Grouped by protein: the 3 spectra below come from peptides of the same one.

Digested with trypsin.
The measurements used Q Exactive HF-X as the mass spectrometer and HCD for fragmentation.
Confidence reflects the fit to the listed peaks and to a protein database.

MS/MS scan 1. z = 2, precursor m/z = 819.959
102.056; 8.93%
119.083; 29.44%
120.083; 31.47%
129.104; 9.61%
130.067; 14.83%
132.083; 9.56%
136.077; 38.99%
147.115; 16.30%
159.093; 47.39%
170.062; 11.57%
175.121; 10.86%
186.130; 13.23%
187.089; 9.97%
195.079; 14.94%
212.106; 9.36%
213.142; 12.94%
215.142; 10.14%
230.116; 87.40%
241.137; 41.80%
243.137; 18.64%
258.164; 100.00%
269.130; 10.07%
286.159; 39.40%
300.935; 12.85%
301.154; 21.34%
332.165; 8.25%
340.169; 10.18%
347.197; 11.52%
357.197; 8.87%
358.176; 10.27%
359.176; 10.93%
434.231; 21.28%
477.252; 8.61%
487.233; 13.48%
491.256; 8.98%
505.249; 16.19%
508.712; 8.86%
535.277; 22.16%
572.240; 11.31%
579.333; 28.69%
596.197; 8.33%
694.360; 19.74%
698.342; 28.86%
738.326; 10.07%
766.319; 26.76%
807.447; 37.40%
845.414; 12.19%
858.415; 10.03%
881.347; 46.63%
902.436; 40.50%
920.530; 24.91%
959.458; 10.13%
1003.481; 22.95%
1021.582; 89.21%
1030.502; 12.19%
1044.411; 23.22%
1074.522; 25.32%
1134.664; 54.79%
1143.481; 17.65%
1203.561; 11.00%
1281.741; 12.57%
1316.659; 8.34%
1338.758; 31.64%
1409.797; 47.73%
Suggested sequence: TQAGFITIIDYLQR (confident)
Peak assignments: 175.121 (y1), 579.333 (y4), 694.360 (y5), 807.447 (y6), 920.530 (y7), 1021.582 (y8), 1134.664 (y9), 1281.741 (y10), 1338.758 (y11), 1409.797 (y12), 230.116 (b2), 301.154 (b3), 358.176 (b4), 505.249 (b5), 212.106 (b2-H2O), 340.169 (b4-H2O), 487.233 (b5-H2O), 477.252 (a5), 215.142 (internal IT), 120.083 (F immonium), 136.077 (Y immonium)

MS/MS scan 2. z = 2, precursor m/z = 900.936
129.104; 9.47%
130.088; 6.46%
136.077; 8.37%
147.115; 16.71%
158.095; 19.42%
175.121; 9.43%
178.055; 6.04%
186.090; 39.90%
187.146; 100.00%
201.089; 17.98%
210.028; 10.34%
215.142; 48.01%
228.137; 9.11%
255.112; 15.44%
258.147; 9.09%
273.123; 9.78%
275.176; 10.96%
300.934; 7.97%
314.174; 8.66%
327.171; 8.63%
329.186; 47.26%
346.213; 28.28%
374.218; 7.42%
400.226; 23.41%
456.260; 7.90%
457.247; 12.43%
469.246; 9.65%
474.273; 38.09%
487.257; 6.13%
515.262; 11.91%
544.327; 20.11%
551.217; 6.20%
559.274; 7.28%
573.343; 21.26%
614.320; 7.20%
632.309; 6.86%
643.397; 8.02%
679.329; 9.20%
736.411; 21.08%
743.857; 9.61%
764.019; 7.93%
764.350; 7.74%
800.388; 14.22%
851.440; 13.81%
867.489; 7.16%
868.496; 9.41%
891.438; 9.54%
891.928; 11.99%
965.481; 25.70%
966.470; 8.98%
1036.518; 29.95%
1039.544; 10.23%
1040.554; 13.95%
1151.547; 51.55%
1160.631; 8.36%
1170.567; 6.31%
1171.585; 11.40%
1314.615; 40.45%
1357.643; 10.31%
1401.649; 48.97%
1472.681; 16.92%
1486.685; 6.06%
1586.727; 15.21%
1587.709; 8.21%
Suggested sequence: TINASYDANDYVQAQK (confident)
Peak assignments: 147.115 (y1), 275.176 (y2), 346.213 (y3), 474.273 (y4), 573.343 (y5), 736.411 (y6), 851.440 (y7), 965.481 (y8), 1036.518 (y9), 1151.547 (y10), 1314.615 (y11), 1401.649 (y12), 1472.681 (y13), 1586.727 (y14), 215.142 (b2), 329.186 (b3), 400.226 (b4), 487.257 (b5), 129.104 (y1-H2O), 130.088 (y1-NH3), 258.147 (y2-NH3), 456.260 (y4-H2O), 457.247 (y4-NH3), 469.246 (b5-H2O), 632.309 (b6-H2O), 187.146 (a2), 891.928 (precursor-H2O++), 158.095 (internal NA-CO), 186.090 (internal NA), 228.137 (internal IN), 255.112 (internal NAS-H2O), 273.123 (internal NAS), 136.077 (Y immonium)
Likely also present: AEIEGEMGDSHVGLQAR/2 at m/z 899.94, with 175.121 (y1), 201.089 (b2), 314.174 (b3), 374.218 (y3), 544.327 (y5), 643.397 (y6), 867.489 (y8), 1039.544 (y10)

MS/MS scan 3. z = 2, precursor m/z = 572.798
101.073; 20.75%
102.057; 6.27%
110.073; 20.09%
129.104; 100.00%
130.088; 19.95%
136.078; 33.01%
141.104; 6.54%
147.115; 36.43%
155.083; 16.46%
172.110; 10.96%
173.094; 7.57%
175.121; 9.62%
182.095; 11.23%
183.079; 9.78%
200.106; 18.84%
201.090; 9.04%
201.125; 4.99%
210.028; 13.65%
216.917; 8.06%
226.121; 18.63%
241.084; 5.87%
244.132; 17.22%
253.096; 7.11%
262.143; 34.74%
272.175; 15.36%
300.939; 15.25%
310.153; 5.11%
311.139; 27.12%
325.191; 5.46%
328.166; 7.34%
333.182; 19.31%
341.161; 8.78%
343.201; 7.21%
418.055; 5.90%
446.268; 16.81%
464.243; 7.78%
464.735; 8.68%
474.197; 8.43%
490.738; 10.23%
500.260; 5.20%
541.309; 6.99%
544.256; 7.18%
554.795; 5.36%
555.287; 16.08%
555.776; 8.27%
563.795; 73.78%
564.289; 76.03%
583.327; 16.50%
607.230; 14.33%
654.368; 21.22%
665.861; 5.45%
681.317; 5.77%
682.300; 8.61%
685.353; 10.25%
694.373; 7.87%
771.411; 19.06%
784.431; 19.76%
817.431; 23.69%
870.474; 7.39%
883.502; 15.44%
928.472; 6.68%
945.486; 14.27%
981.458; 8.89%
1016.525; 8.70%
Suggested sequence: QAQYAHLADK (confident)
Peak assignments: 147.115 (y1), 262.143 (y2), 333.182 (y3), 446.268 (y4), 583.327 (y5), 654.368 (y6), 817.431 (y7), 945.486 (y8), 1016.525 (y9), 200.106 (b2), 328.166 (b3), 129.104 (y1-H2O), 130.088 (y1-NH3), 244.132 (y2-H2O), 928.472 (y8-NH3), 464.243 (y8-H2O++), 464.735 (y8-NH3++), 500.260 (y9-NH3++), 182.095 (b2-H2O), 183.079 (b2-NH3), 310.153 (b3-H2O), 311.139 (b3-NH3), 544.256 (b5-H2O), 681.317 (b6-H2O), 682.300 (b6-NH3), 341.161 (b6-H2O++), 981.458 (b9-NH3), 490.738 (b9-H2O++), 101.073 (a1), 172.110 (a2), 563.795 (precursor-H2O++), 564.289 (precursor-NH3++), 110.073 (H immonium), 136.078 (Y immonium)

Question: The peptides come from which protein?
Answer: ATP-dependent helicase/nuclease subunit A (addA, A0ABS7V3R5, Leuconostoc gelidum).

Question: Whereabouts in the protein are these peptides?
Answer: TQAGFITIIDYLQR (250-263), QAQYAHLADK (545-554), TINASYDANDYVQAQK (973-988).

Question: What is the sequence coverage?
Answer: 3%, that is 40 of 1242 residues.